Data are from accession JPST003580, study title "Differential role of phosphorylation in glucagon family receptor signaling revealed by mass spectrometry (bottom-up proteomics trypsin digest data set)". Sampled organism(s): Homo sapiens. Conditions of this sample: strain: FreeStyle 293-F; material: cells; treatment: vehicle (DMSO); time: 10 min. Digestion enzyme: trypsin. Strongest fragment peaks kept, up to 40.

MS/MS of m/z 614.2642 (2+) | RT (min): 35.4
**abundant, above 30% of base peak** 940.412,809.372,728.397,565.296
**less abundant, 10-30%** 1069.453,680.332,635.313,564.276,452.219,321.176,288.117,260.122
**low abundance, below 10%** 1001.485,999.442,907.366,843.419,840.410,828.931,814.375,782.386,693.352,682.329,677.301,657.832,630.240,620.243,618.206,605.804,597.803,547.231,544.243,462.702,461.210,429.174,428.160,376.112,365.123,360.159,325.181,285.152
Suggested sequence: [Carbamidomethyl]-TEMEDLMSSK, 75%; else something unlisted, 25%
Measured neutral mass: 1226.514 Da
Ion assignments: 940.412: y_8; 809.372: y_7; 565.296: y_5; 452.219: y_4; 321.176: y_3; 260.122: a_2; 288.117: b_2; 1069.453: y_9; 680.332: y_6; 907.366: b_7; 360.159: int DLM